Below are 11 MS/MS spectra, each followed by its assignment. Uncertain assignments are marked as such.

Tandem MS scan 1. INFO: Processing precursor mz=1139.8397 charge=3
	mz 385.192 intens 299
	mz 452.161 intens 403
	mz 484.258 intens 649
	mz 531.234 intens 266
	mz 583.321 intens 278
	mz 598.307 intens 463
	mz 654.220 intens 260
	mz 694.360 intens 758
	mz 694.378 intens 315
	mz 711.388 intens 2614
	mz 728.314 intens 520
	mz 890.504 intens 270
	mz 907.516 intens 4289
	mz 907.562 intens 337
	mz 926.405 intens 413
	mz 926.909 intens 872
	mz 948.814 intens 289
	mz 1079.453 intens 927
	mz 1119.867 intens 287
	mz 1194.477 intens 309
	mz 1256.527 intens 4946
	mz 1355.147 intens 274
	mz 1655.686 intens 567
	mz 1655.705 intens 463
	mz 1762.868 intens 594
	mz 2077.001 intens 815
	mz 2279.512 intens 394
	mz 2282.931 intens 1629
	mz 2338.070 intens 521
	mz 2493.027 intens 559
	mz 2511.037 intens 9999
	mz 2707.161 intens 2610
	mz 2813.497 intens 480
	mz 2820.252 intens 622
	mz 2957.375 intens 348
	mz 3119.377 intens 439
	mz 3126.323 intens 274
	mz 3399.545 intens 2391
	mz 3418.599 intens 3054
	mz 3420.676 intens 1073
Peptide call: GAQQVNLPVPEGC(+57.02)TDPVAENFDPTARSDDGTC(+57.02)
Chance of being right: 90%
Monoisotopic mass: 3416.4885 Da; Error: +2.6 ppm; Cleavages seen: 11 of 31; Protein: Ribulose bisphosphate carboxylase/oxygenase activase, chloroplastic (RCA, P10896); Protein positions: 439-470; Species: Arabidopsis thaliana; Neutral mass: 3416.497 Da; Termini: one end was not made by the enzyme; Order taken from the database: G1-Q4, P8-V9, P10-D15, P16-V17, A18-N20, P23-R26, S27-C32
Marked peaks: 2511.037 -> y23, 907.516 -> b9, 711.388 -> b7, 2707.161 -> y25, 1079.453 -> y10, 926.909 -> y17²⁺ isotope, 2077.001 -> b20, 694.360 -> b7-NH3, 484.258 -> b5, 2820.252 -> y26, 1762.868 -> b17, 1655.686 -> y15, 2493.027 -> y23-H2O, 598.307 -> b6, 926.405 -> y17²⁺, 1194.477 -> y11, 385.192 -> b4, 531.234 -> y10-H2O²⁺, 654.220 -> y6

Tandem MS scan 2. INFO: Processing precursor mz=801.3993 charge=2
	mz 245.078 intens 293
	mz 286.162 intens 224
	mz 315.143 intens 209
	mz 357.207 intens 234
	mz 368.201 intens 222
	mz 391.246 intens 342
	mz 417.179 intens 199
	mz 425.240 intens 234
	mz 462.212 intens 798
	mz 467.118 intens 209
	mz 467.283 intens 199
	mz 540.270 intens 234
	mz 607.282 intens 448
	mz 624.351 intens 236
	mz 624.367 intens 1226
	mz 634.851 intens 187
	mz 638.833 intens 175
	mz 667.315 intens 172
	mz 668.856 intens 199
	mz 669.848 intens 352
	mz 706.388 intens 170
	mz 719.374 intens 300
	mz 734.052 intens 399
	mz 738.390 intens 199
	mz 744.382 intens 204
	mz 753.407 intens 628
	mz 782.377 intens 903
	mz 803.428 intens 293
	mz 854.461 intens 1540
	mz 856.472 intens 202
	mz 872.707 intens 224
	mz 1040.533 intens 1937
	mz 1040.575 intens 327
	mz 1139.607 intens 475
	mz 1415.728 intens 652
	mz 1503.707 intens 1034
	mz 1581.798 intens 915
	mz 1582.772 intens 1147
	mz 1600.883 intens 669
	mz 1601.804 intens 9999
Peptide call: NAEFVWTEPHSKR with an M+1 precursor
Chance of being right: 99%
Monoisotopic mass: 1599.7794 Da; Cleavages seen: 6 of 12; Neutral mass: 1600.784 Da (M+1 peak); Order taken from the database: N1-A2, E3-F4, P9-R13
Marked peaks: 1040.533 -> y8, 854.461 -> y7, 462.212 -> b4, 1415.728 -> y11, 753.407 -> y6, 1139.607 -> y9, 624.351 -> y5, 368.201 -> y6-H2O²⁺

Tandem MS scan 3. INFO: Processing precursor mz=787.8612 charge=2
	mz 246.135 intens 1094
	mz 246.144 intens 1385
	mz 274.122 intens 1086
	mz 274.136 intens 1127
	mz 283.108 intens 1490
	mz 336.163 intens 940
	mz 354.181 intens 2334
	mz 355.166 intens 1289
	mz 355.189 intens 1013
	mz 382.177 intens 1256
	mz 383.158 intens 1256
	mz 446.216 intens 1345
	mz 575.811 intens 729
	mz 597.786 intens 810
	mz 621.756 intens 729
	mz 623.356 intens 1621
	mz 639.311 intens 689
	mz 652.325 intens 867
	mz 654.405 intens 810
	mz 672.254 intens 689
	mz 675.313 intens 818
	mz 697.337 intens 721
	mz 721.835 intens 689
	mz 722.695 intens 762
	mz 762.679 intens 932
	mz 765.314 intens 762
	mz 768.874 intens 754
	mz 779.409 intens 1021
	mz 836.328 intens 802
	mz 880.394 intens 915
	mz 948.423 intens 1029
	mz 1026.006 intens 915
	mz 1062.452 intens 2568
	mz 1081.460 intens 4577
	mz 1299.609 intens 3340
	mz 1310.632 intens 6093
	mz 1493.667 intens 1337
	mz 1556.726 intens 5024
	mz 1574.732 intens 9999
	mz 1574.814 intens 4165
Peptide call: C(+57.02)IATGSC(+57.02)VDSEVFK with an M+2 precursor
Chance of being right: 30%
Neutral mass: 1573.708 Da (M+2 peak)
Marked peaks: 1299.609 -> y12, 274.122 -> b2

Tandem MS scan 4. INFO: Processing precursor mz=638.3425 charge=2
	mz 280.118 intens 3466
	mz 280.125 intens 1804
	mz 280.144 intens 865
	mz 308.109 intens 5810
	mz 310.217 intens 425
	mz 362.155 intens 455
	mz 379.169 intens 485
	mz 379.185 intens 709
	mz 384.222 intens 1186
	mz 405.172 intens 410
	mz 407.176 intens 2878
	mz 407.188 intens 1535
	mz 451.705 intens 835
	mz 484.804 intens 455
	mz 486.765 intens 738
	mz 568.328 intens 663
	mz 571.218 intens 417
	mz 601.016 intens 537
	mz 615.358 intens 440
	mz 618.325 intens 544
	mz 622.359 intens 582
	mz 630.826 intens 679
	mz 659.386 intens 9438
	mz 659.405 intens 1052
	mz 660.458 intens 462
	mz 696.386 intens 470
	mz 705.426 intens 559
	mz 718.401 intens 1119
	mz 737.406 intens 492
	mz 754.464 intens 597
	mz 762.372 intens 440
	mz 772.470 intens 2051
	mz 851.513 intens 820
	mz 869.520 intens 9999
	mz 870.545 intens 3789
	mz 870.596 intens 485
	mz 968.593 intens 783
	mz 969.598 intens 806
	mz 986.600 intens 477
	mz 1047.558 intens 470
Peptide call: C(+57.02)FVPIPGSGLTK
Chance of being right: 80%
Neutral mass: 1274.670 Da
Marked peaks: 869.520 -> y9, 659.386 -> y7, 308.109 -> b2, 280.118 -> a2, 407.176 -> b3, 772.470 -> y8, 851.513 -> y9-H2O, 969.598 -> y10 isotope, 968.593 -> y10, 379.185 -> a3, 754.464 -> y8-H2O, 484.804 -> y10²⁺, 310.217 -> internal-VPI

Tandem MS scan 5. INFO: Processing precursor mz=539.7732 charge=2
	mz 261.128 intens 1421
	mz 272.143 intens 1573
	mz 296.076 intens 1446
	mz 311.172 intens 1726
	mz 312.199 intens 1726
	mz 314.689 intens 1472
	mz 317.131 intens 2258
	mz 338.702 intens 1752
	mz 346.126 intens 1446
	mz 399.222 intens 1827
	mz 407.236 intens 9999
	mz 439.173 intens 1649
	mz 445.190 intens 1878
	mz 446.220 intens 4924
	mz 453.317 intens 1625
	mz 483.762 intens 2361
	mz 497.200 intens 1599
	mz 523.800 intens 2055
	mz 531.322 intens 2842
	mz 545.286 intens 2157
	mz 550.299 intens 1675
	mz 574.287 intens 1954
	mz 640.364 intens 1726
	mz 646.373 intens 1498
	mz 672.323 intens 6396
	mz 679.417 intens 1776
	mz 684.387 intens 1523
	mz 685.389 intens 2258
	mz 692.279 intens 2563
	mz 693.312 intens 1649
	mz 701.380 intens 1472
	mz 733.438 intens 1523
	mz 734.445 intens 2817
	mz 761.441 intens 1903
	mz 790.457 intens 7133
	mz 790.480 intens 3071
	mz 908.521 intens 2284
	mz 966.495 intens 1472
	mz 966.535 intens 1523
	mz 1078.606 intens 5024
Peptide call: (+57.02)-AC(+57.02)GVNIPYK
Chance of being right: 90%
Monoisotopic mass: 1077.5277 Da; Error: +3.8 ppm; Cleavages seen: 4 of 8; Neutral mass: 1077.532 Da; Order taken from the database: A1-C2, N5-I6, P7-K9
Marked peaks: 407.236 -> y3, 790.457 -> y7, 672.323 -> b6, 317.131 -> internal-C(+57.02)GV, 445.190 -> b4, 733.438 -> y6, 346.126 -> b3

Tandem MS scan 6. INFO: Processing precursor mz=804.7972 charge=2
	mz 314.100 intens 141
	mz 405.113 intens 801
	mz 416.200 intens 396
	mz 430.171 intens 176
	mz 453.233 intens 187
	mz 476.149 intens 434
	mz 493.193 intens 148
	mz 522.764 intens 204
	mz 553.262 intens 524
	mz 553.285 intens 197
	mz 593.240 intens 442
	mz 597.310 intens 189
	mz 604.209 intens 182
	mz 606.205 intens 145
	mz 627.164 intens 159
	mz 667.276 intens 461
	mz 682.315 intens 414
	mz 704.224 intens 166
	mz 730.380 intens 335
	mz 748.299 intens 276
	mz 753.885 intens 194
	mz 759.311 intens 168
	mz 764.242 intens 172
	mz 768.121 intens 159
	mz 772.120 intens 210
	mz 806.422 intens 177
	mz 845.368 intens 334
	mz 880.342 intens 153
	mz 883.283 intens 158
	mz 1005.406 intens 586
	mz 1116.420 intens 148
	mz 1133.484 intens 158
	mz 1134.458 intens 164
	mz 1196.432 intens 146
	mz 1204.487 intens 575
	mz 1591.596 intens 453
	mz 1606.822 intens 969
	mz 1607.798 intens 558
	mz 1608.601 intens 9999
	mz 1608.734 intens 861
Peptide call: DC(+57.02)EAQC(+57.02)YEHYPH
Chance of being right: 99%
Monoisotopic mass: 1607.5769 Da; Error: +1.8 ppm; Cleavages seen: 7 of 11; Neutral mass: 1607.580 Da; Termini: one end was not made by the enzyme; Order taken from the database: D1-C2, Y7-E8, Y10-H12
Marked peaks: 1608.601 -> p, 405.113 -> b3, 1005.406 -> y7, 1204.487 -> y9, 553.262 -> y4, 667.276 -> y10²⁺, 593.240 -> internal-YEHY, 476.149 -> b4, 416.200 -> y3, 845.368 -> y6, 604.209 -> b5, 764.242 -> b6, 1116.420 -> y8-NH3

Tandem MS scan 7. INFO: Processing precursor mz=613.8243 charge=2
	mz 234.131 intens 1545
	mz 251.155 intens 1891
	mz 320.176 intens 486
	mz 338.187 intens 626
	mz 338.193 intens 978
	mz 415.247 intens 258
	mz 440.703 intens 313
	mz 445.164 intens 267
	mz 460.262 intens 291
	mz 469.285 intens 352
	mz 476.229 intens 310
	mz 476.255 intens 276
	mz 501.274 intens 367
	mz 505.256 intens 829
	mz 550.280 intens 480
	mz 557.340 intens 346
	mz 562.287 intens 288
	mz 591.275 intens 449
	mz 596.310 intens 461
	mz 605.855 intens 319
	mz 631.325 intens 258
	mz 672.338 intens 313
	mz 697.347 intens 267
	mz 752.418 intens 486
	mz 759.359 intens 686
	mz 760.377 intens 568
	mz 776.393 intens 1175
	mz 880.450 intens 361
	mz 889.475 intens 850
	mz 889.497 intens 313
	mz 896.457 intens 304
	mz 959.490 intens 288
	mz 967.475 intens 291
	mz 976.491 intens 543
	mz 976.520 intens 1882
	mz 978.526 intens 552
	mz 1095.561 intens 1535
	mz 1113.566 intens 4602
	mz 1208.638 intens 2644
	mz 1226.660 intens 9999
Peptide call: LHSIK(+57.02)DEEAK
Chance of being right: 70%
Neutral mass: 1225.634 Da
Marked peaks: 1113.566 -> y9, 251.155 -> b2, 1095.561 -> y9-H2O, 776.393 -> y6, 889.475 -> y7, 505.256 -> b8²⁺, 759.359 -> y6-NH3, 338.187 -> b3, 976.491 -> y8, 320.176 -> b3-H2O, 591.275 -> y5, 501.274 -> internal-SIK(+57.02)D, 880.450 -> b7, 476.229 -> y4, 959.490 -> y8-NH3, 445.164 -> internal-DEEA

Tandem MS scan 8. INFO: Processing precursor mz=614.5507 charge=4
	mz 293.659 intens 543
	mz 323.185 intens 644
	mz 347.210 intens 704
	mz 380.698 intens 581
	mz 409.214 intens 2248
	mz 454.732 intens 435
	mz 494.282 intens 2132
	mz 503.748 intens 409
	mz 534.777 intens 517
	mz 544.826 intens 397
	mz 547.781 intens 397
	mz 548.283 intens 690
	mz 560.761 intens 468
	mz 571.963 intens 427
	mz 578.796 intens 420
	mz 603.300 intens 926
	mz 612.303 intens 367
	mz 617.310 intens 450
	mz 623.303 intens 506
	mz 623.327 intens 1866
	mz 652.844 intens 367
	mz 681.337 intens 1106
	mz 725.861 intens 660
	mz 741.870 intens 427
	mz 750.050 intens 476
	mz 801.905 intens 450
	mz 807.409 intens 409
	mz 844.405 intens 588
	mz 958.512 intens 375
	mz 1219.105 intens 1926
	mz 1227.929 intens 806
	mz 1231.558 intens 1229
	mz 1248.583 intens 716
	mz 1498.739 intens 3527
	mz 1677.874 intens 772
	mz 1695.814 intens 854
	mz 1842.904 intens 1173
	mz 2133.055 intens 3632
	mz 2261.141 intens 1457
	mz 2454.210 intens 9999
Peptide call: (+57.02)-HKGSFETIHIQDSTGHEFATR
Chance of being right: 25%
Other possibilities: H(+57.02)KGSFETIHIQDSTGHEFATR (20%); HK(+57.02)GSFETIHIQDSTGHEFATR (20%)
Neutral mass: 2454.174 Da
Marked peaks under the best match: 2133.055 -> y19, 1498.739 -> y13, 409.214 -> y7²⁺, 494.282 -> y4, 623.327 -> y5, 2261.141 -> y20, 1231.558 -> y11-NH3, 681.337 -> y12²⁺, 1695.814 -> b15, 1248.583 -> y11, 347.210 -> y3, 725.861 -> b12²⁺, 323.185 -> b2, 844.405 -> b7, 380.698 -> y6²⁺, 560.761 -> y10²⁺, 547.781 -> b9²⁺

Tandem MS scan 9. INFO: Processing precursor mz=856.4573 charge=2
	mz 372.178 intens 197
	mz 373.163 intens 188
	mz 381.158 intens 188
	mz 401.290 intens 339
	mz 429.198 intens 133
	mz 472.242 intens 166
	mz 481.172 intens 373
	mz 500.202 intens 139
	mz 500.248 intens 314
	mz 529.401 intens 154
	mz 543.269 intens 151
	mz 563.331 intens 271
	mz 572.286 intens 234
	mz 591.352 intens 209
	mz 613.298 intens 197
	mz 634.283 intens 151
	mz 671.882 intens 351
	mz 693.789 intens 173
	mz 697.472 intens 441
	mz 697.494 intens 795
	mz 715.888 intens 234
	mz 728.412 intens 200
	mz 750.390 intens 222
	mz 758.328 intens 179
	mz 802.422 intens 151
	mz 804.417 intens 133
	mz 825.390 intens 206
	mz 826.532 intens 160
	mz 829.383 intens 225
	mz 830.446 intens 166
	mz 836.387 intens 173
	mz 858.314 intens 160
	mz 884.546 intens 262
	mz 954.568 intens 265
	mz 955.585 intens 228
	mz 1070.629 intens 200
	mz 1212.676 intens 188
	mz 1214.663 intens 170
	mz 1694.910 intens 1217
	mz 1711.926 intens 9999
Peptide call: AGELESGNAGEPAKLIR
Chance of being right: 80%
Neutral mass: 1710.900 Da
Marked peaks: 697.472 -> y6, 401.290 -> y3, 563.331 -> y11²⁺, 954.568 -> y9, 829.383 -> b9, 1212.676 -> y12, 758.328 -> b8, 826.532 -> y7

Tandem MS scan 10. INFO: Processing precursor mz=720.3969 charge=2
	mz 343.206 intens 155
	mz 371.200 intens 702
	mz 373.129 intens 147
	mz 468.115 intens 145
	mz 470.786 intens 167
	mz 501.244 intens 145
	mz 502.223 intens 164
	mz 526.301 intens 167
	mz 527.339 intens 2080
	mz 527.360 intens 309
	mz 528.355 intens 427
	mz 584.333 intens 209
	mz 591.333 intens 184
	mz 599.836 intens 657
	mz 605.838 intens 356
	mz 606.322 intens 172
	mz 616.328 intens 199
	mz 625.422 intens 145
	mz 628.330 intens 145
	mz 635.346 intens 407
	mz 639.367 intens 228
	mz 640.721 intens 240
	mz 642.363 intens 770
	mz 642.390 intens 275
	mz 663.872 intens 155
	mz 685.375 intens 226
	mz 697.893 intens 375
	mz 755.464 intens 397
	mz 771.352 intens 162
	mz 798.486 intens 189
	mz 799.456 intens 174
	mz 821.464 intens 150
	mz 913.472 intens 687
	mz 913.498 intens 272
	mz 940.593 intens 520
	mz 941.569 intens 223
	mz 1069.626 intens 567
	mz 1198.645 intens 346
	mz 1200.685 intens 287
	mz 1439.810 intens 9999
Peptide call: no reliable match
Neutral mass: 1438.779 Da

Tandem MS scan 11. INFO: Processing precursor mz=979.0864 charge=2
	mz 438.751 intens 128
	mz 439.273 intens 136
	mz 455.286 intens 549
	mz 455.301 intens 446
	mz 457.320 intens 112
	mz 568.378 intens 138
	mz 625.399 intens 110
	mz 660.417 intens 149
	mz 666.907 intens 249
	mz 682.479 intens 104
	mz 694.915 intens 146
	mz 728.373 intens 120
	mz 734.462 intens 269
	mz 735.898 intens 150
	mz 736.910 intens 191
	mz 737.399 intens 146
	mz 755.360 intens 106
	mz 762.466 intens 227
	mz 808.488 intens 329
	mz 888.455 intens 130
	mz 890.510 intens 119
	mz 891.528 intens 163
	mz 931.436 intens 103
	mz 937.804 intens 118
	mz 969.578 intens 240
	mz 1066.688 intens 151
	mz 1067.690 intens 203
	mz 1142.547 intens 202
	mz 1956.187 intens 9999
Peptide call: LVELLGHQSPTVLIPALR with an M+1 precursor
Chance of being right: 90%
Monoisotopic mass: 1955.1568 Da; Cleavages seen: 7 of 17; Neutral mass: 1956.158 Da (M+1 peak); Order taken from the database: L1-L4, S9-V12, L13-L17
Marked peaks: 1956.187 -> p, 455.286 -> b4, 734.462 -> a7, 969.578 -> p-H2O²⁺, 762.466 -> b7, 1067.690 -> y10 isotope, 891.528 -> b17²⁺, 1066.688 -> y10, 694.915 -> y13²⁺, 568.378 -> b5, 439.273 -> y4-NH3, 890.510 -> b8, 625.399 -> b6, 682.479 -> y6

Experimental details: The material is from Arabidopsis thaliana. Experimental condition: material: seedlings; time: 10 days; extract: anti-GFP immunoprecipitation. Digestion protease: trypsin. Mass spectrometer: timsTOF Pro. Fragmentation method: CID.